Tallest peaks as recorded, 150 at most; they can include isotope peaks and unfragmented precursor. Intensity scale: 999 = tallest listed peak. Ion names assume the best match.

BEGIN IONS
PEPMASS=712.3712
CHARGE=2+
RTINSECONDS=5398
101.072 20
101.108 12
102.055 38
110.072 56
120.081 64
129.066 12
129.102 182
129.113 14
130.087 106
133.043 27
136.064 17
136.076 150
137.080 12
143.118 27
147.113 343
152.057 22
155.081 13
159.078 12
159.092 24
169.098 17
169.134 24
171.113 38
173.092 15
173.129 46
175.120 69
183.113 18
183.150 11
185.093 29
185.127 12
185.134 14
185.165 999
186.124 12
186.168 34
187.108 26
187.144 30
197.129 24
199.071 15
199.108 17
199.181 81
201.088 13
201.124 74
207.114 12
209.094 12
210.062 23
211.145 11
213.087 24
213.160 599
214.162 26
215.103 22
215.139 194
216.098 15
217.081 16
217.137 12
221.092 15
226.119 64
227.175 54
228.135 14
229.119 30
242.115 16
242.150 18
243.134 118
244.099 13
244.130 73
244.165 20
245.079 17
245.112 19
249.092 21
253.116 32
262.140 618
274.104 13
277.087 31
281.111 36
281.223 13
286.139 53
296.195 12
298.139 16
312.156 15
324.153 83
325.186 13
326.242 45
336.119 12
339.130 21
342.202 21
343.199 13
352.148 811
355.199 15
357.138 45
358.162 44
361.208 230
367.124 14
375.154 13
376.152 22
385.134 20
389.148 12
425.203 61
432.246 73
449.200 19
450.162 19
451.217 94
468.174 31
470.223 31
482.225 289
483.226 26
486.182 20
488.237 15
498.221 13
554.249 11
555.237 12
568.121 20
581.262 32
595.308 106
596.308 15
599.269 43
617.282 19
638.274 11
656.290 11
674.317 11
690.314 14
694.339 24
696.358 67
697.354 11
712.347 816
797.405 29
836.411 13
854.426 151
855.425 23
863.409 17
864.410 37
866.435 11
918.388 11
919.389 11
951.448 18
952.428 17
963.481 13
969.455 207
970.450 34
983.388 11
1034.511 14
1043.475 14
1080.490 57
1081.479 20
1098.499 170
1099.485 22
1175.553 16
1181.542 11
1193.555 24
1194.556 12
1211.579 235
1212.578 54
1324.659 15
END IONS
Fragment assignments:
101.108 → imm(K)
102.055 → imm(E)
129.102 → y1-H2O+
130.087 → y1-NH3+
136.076 → imm(Y)
137.080 → imm(Y) M+1
143.118 → internal IG-CO
147.113 → y1+
159.078 → internal GT
171.113 → internal IG
185.165 → a2+
186.168 → a2+ M+1
187.144 → internal TI-CO
197.129 → internal TI-H2O
199.181 → internal IL-CO
213.160 → b2+
214.162 → b2+ M+1
215.139 → internal TI
217.081 → internal ED-CO
221.092 → internal GY
227.175 → internal IL
243.134 → internal LE
244.130 → y2-H2O+
245.079 → internal ED
245.112 → y2-NH3+
262.140 → y2+
274.104 → internal DGT
326.242 → b3+
336.119 → internal GYD
358.162 → internal LED
375.154 → internal DGTT
425.203 → y3+
449.200 → internal IGYD
482.225 → y4+
483.226 → y4+ M+1
595.308 → y5+
596.308 → y5+ M+1
696.358 → y6+
797.405 → y7+
836.411 → y8-H2O+
854.426 → y8+
855.425 → y8+ M+1
951.448 → y9-H2O+
952.428 → y9-NH3+
969.455 → y9+
970.450 → y9+ M+1
1080.490 → y10-H2O+
1081.479 → y10-NH3+
1098.499 → y10+
1211.579 → y11+
1212.578 → y11+ M+1
1324.659 → y12+
Rank 1: VILEDGTTIGYDK
Probability correct: 0.99
Lower-ranked matches: none
Theoretical neutral mass: 1422.7242 Da; Precursor error: +2.5 ppm; Bond coverage: 12 of 12; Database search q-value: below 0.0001

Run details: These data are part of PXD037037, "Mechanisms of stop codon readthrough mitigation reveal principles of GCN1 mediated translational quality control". Species listed for the study: Caenorhabditis elegans and Homo sapiens. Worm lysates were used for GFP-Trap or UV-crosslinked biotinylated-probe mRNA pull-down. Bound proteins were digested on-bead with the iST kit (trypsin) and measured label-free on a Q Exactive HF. Proteins were digested with trypsin. MS/MS on Q Exactive HF, fragmentation by HCD.